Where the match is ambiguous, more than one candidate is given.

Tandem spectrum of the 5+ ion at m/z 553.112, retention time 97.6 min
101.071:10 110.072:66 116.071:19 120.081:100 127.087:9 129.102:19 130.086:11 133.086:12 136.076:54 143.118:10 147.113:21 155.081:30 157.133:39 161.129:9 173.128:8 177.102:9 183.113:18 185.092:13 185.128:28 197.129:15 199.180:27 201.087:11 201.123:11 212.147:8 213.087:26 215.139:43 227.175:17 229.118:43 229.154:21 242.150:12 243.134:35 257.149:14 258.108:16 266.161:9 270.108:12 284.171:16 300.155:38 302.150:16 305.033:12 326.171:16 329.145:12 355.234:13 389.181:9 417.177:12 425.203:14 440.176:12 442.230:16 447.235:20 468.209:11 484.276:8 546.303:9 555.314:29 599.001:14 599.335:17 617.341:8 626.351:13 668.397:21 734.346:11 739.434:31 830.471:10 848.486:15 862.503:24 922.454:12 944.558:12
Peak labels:
101.071  immonium Q
110.072  immonium H
120.081  immonium F
129.102  y1-H2O
130.086  y1-NH3
136.076  immonium Y
147.113  y1
199.180  a2
227.175  b2
266.161  y2-H2O
270.108  int. DPG
284.171  y2
300.155  int. ALD
302.150  int. PGF
326.171  int. LDP
329.145  int. QEA
355.234  b3
417.177  int. DPGF
442.230  int. LQEA
447.235  y3
484.276  b4
546.303  y4
555.314  b5
599.001  y16+++
599.335  y16+++ iso1
617.341  y5
668.397  b6
739.434  b7
944.558  y8
Top candidate: LLQEALALDPGFVEALHTLLAVYHK (0.99)
Mods: none; Chemical formula: C130H205N31O35; Protein match: TPR repeat-containing protein YpiA (ypiA, P54389)

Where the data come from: Organism: Bacillus subtilis subsp. subtilis str. 168. Recorded for this sample: strain: 168; material: cell debris (insoluble fraction); treatment: in-cell crosslinking with DSSO; fraction: SCX 6, SEC 7. Peptides were produced with trypsin as the protease. Measurements were performed with Q Exactive HF as the instrument.